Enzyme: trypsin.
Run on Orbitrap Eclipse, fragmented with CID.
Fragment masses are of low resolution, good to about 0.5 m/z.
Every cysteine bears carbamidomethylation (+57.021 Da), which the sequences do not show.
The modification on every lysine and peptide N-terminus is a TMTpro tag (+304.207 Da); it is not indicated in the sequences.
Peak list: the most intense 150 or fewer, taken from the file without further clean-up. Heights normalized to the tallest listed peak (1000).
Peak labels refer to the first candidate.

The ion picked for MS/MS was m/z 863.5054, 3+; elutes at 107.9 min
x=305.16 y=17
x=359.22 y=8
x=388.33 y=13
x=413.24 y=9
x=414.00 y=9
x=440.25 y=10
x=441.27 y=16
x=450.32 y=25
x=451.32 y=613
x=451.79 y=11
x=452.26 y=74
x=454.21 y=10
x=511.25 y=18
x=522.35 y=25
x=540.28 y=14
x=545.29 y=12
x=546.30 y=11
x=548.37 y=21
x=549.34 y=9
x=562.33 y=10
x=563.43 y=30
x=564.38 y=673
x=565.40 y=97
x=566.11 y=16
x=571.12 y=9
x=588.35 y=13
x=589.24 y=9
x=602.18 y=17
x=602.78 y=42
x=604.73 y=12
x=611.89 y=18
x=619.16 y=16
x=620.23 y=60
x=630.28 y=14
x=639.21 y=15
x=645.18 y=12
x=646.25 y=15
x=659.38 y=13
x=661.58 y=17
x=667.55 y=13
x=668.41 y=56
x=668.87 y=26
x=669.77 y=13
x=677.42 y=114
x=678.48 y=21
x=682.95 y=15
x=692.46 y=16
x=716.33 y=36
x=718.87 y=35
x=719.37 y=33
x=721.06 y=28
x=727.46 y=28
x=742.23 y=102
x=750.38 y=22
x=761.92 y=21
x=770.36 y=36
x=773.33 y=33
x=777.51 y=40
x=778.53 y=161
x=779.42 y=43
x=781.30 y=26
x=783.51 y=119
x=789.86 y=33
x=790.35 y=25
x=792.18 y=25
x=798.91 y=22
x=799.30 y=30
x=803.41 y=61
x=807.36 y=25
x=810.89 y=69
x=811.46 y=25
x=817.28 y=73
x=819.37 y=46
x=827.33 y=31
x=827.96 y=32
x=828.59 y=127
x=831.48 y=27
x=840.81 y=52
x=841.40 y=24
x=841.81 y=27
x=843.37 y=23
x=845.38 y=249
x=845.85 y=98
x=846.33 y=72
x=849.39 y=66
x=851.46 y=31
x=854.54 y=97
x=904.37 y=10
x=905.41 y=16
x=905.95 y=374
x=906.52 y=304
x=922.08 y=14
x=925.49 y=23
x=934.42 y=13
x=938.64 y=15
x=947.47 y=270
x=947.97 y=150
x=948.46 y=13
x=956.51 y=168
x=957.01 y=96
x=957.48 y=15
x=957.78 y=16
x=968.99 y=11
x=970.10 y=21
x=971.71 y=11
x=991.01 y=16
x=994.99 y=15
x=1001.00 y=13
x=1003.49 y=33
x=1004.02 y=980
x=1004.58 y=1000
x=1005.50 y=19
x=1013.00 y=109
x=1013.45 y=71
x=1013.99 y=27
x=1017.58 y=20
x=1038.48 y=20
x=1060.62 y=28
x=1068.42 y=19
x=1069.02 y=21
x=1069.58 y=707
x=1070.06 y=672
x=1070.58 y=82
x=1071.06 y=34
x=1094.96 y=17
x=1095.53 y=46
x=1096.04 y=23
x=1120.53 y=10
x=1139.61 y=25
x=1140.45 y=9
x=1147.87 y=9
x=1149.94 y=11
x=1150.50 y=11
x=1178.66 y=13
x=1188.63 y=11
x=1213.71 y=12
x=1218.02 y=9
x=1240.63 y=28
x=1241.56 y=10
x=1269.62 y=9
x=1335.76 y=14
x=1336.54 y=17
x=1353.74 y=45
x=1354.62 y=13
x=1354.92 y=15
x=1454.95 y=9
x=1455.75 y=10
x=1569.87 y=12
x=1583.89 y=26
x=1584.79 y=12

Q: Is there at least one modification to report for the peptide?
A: No reportable modification.

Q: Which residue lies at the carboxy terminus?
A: K, that is, lysine.

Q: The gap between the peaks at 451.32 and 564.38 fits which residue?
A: Gap of 113.06 observed, consistent with residue mass 113.08 for leucine or isoleucine (L/I).

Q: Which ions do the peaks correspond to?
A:
y1: 451.32
y2: 564.38
y2 isotope: 565.40
y3 or b10^2+: 677.42
y4: 778.53
y4 isotope: 779.42
b12-H2O^2+: 783.51
b14^2+: 905.95
b6: 925.49
b15-H2O^2+: 947.47
b15^2+: 956.51
b16-H2O^2+: 1004.02
b16^2+: 1013.00
b7: 1038.48
b17^2+: 1069.58
b8: 1139.61
b8 isotope: 1140.45
b9: 1240.63
b9 isotope: 1241.56
b10: 1353.74
b10 isotope: 1354.62
b12: 1583.89
b12 isotope: 1584.79

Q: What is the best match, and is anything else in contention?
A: EGVTAYLTTLTEQVTLIK
ID confidence: confident, 98%

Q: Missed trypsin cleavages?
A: No missed cleavages.